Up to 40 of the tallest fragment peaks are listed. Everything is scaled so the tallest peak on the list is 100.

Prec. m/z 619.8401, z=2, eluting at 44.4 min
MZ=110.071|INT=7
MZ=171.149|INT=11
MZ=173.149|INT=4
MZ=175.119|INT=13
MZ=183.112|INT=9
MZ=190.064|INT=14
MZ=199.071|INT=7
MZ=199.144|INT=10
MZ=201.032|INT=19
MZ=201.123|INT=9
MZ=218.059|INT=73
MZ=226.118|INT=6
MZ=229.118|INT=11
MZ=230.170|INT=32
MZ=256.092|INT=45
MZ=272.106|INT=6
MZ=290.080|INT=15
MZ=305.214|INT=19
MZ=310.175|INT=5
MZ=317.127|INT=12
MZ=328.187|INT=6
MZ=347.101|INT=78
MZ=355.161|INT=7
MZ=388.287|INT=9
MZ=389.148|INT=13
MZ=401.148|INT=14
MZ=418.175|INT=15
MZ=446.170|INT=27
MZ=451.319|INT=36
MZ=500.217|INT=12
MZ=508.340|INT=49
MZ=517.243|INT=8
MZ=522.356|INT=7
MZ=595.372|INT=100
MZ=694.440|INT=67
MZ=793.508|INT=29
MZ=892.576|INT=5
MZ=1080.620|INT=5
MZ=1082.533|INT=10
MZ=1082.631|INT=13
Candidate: GC[+57.0215]EVVVSGK[+304.2071]
Confidence: 99%
PTMs: carbamidomethylation on C2 and a TMTpro tag on K9; Chemical formula: C46[13C]7H92N12[15N]2O17S; Calculated monoisotopic mass: 1237.6661 Da; Error: -0.4 ppm; Backbone bonds with an ion: 7 of 8; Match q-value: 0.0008; Protein: Small ribosomal subunit protein uS3 (Rps3, P62908); Position in protein: 133-141; Protein's organism: Mus musculus; Neutral mass: 1237.666 Da
Fragment annotation: 595.37 y3, 347.10 b3, 218.06 b2, 694.44 y4, 508.34 y2, 451.32 y1, 793.51 y5, 446.17 b4, 305.21 tag ion, 290.08 internal C[+57.0215]E, 418.18 a4, 190.06 a2, 389.15 internal C[+57.0215]EV, 229.12 internal EV, 171.15 internal VV-CO, 199.14 internal VV, 201.12 internal EV-CO, 328.19 internal EVV, 310.18 internal EVV-H2O, 892.58 y6

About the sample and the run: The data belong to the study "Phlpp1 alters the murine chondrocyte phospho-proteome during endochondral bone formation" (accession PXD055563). The sample derives from Mus musculus. The sample: material: chondrocytes; extract: total protein (unenriched); fraction: 04. Digest: trypsin. The instrument was Orbitrap Fusion Lumos.